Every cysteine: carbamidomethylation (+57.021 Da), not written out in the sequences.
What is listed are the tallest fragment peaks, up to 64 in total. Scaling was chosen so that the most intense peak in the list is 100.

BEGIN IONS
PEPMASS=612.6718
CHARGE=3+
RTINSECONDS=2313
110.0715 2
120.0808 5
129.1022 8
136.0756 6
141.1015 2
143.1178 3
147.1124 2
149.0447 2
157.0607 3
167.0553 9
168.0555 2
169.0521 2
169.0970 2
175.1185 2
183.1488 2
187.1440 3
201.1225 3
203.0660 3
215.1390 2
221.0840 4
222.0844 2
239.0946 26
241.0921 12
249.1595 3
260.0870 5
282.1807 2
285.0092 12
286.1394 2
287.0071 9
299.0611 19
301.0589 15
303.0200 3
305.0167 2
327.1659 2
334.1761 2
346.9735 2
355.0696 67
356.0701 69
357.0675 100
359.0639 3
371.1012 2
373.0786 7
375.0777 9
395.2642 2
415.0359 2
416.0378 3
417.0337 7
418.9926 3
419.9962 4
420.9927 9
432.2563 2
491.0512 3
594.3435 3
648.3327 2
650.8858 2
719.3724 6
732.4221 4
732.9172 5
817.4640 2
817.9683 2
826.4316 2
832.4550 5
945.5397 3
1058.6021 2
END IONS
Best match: SDGIYIINLKRTWEK
Certainty: 90%
Other contenders: none
PTMs: none | Error: -0.3 ppm | Matched intensity: 9% | Bonds covered: 7 of 14 | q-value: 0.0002 | Residues whose order the peaks leave open: S1-D2, I7-K10, R11-E14
Interpreted peaks: y1-H2O 129.1022; y5 719.3724; immonium Y 136.0756; y11²⁺+i 732.9172; b3 260.0870; y11²⁺ 732.4221; b2 203.0660; y9²⁺ 594.3435; y1 147.1124; y10²⁺ 650.8858; y13²⁺+i 817.9683; y13²⁺ 817.4640

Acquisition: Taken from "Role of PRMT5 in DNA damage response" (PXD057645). The sample is from Homo sapiens. Experimental condition: treatment: untreated. Cleavage enzyme: trypsin. The instrument in this experiment was Orbitrap Exploris 240; ions were fragmented by HCD.